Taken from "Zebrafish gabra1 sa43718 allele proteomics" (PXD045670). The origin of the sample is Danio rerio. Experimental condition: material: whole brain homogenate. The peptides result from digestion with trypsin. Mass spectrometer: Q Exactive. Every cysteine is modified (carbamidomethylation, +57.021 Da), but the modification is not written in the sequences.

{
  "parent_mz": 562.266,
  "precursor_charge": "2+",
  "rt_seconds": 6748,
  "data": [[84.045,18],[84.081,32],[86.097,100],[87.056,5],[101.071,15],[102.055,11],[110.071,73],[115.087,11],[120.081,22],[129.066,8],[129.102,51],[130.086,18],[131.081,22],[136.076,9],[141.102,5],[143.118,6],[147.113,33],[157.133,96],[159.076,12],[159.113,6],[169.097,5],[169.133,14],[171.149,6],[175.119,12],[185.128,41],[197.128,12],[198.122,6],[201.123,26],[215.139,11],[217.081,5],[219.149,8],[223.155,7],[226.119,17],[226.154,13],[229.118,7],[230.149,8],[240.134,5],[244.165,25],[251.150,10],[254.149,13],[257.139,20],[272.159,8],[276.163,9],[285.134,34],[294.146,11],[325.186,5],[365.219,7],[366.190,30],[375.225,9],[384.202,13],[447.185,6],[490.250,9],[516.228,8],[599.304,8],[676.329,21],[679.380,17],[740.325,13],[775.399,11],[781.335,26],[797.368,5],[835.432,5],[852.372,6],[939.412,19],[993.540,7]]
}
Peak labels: 147.113 y1 +K, 294.146 y2 +M[+15.9949], 740.325 y6, 285.134 b2 +HF, 384.202 b3 +V, 129.102 y1-18, 130.086 y1-17, 230.149 y2-64, 676.329 y6-64, 775.399 y7-64, 366.190 b3-18, 257.139 a2, 447.185 internal PFSD, 84.081 immonium K-17, 110.071 immonium H, 120.081 immonium F
Possible sequences:
1) HFVPFSDM[+15.9949]K 99%
PTMs: oxidation on M8 | Formula: C52H74N12O14S | Calculated monoisotopic mass: 1122.5168 Da | Share of listed intensity explained: 36% | Protein: Titin isoform X1 (ttn.1, A0AC58GHJ4) | Neutral mass: 1122.517 Da